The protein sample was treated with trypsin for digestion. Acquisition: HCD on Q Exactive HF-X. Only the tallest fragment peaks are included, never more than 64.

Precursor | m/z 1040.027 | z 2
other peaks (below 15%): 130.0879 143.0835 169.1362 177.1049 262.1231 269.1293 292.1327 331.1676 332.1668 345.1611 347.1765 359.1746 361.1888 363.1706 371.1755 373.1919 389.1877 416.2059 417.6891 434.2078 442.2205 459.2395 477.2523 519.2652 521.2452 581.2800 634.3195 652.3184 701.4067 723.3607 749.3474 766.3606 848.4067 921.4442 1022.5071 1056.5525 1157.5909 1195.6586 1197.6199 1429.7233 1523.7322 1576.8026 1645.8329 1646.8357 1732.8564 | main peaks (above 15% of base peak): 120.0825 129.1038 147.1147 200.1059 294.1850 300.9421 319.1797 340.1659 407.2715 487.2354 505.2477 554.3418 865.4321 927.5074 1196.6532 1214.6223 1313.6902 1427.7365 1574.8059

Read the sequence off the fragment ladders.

The 2+ precursor ion, m/z 1040.027, has neutral mass 2078.039 Da.

y ions read from the C-terminal end; the starting point is water plus a proton (19.018):
y1 147.1147: +128.0969 = K
y2 294.1850: +147.0703 = F
y3 407.2715: +113.0865 = L/I
y4 554.3418: +147.0703 = F
y5 701.4067: +147.0649 = F
y7 927.5074: +226.1007 = perhaps E + P (order unknown)
y8 1056.5525: +129.0451 = E
y9 1157.5909: +101.0384 = T
y10 1214.6223: +57.0314 = G
y11 1313.6902: +99.0679 = V
y12 1427.7365: +114.0463 = N
y13 1574.8059: +147.0694 = F
y14 1645.8329: +71.0270 = A
y15 1732.8564: +87.0235 = S
From the end of the y ladder to the whole peptide (MH+): 346.19 = a gap, left open

b ladder (N-terminus first), start = proton (1.007):
b2 143.0835: +142.0762 = possibly A + A
b3 200.1059: +57.0224 = G
b4 347.1765: +147.0706 = F
b5 434.2078: +87.0313 = S
b6 505.2477: +71.0399 = A
b7 652.3184: +147.0707 = F
b8 766.3606: +114.0422 = N
b9 865.4321: +99.0715 = V

These singly charged ions give only part of the sequence: [142.0762 Da]GFSAFNVGTE[226.1007 Da]FFLFK. L is written for L/I.

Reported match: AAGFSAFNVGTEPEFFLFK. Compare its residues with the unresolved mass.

Gap 142.0762 -> AA (142.074)
Gap 226.1007 -> PE (226.095)
The peptide's calculated mass is 2078.015 Da.

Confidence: 99%
Marked peaks:
120.0825,immonium F
129.1038,y_1-H2O
130.0879,y_1-NH3
143.0835,b_2
147.1147,y_1
200.1059,b_3
262.1231,int. FN
292.1327,int. GFS
294.1850,y_2
319.1797,a_4
347.1765,b_4
361.1888,int. FNV
363.1706,int. AGFS
407.2715,y_3
434.2078,b_5
477.2523,a_6
487.2354,b_6-H2O
505.2477,b_6
521.2452,int. PEFF
554.3418,y_4
652.3184,b_7
701.4067,y_5
766.3606,b_8
848.4067,b_9-NH3
865.4321,b_9
927.5074,y_7
1056.5525,y_8
1157.5909,y_9
1214.6223,y_10
1313.6902,y_11
1427.7365,y_12
1574.8059,y_13
1645.8329,y_14
1646.8357,y_14 13C
1732.8564,y_15